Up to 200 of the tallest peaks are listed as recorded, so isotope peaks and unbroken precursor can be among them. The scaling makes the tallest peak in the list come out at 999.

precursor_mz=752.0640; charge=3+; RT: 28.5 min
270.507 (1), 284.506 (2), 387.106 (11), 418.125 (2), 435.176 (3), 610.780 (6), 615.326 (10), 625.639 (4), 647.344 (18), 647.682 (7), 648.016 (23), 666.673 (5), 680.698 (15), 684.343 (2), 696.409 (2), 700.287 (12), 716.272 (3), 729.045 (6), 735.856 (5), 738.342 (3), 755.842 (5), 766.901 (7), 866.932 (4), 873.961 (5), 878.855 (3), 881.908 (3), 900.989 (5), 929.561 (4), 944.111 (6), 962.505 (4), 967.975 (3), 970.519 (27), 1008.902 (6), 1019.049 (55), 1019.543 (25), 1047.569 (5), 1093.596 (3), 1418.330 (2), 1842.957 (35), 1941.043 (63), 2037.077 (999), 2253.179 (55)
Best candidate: no confident match
Neutral mass: 2253.170 Da

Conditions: Species sampled: Sus scrofa domesticus. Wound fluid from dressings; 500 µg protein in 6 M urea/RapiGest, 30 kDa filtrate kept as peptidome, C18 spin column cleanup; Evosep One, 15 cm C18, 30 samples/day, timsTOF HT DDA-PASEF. Digested with trypsin. Instrument used: timsTOF HT.